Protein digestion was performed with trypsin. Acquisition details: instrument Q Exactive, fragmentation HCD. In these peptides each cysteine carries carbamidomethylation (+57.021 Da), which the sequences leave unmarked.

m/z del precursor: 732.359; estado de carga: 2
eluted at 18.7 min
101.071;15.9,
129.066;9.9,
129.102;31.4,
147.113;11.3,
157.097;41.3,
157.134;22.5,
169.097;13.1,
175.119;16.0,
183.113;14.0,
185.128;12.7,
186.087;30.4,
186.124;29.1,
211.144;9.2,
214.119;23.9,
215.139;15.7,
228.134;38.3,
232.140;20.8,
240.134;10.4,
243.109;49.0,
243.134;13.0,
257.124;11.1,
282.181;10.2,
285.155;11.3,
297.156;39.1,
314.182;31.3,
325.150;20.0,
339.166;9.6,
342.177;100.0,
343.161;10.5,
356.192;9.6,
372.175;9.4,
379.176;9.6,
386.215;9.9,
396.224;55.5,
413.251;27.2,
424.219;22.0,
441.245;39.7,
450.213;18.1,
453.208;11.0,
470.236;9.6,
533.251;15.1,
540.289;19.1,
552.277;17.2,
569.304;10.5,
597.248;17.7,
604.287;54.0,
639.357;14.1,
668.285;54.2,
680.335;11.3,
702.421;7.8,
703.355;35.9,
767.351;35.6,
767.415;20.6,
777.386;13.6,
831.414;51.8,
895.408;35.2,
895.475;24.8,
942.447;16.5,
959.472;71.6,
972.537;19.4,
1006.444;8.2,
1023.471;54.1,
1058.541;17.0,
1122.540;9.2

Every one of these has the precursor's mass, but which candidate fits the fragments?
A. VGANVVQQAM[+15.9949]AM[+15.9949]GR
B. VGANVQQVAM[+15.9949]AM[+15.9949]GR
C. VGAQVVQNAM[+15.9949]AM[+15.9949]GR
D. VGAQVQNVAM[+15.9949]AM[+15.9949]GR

VGANVQQVAM[+15.9949]AM[+15.9949]GR, labeled B. Matched fragment ions of the b and y series: 12 for A, 15 for B, 9 for C and 10 for D.

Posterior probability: 99%
Annotated peaks: imm. Q 101.07, a2 129.10, b2 157.10, y1 175.12, b3 228.13, y2 232.14, internal-GAN 243.11, internal-ANV 285.16, a4 314.18, b4-17 325.15, b4 342.18, internal-VQQ 356.19, y3 379.18, y4-64 386.22, a5 413.25, b5-17 424.22, b5 441.25, y4 450.21, internal-NVQQ 470.24, y5-64 533.25, b6-17 552.28, b6 569.30, y5 597.25, y6-64 604.29, y6 668.29, b7-17 680.34, y7-64 703.36, y7 767.35, y8-64 831.41, y8 895.41, y9-64 959.47, y9-17 1006.44, y9 1023.47, y10-64 1058.54, y10 1122.54